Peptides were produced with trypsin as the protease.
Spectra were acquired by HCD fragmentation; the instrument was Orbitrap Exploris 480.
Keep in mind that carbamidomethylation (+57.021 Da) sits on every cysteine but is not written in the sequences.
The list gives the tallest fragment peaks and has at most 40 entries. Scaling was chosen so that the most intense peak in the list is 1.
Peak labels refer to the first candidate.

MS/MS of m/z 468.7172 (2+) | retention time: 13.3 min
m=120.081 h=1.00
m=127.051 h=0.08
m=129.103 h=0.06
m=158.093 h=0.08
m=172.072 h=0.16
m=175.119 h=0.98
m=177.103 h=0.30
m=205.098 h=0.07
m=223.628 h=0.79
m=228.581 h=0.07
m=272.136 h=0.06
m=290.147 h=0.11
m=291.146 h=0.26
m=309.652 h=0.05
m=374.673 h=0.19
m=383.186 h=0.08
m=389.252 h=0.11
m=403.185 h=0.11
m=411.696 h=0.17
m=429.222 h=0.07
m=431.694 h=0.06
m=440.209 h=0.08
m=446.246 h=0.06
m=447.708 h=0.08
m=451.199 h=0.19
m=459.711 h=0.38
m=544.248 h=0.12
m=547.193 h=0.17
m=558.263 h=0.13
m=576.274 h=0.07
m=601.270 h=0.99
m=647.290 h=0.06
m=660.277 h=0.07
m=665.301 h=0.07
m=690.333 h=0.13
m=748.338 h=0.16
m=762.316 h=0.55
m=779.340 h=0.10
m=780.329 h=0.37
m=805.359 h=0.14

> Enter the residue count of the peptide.
9 residues.

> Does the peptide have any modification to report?
No, nothing to report.

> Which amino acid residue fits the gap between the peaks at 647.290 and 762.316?
Spacing 115.026 -> aspartate (D), residue mass 115.027.

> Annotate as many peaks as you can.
[(120.08, "imm(F)"), (158.09, "y1-NH3"), (172.07, "b3"), (175.12, "y1"), (177.10, "int(GF-CO)"), (205.10, "int(GF)"), (272.14, "y2-H2O"), (290.15, "y2"), (309.65, "y5++"), (374.67, "y6-NH3++"), (383.19, "y6++"), (403.19, "y7-NH3++"), (411.70, "y7++"), (429.22, "y3-NH3"), (431.69, "y8-NH3++"), (440.21, "y8++"), (446.25, "y3"), (459.71, "prec-H2O++"), (544.25, "y4-NH3"), (601.27, "y5-NH3"), (647.29, "b7"), (748.34, "y6-NH3"), (762.32, "b8"), (805.36, "y7-NH3")]

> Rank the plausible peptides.
GGGFGDRDR
P(correct): 99%

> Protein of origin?
Probable ATP-dependent RNA helicase DDX17 (DDX17, Q92841), residues 82 to 90.

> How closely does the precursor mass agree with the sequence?
Against the calculated m/z of 468.7177, the error is -1.2 ppm.

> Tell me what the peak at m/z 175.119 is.
m/z 175.119 = y1; the last residue (R), charge 1+.

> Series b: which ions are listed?
b3, b7 and b8.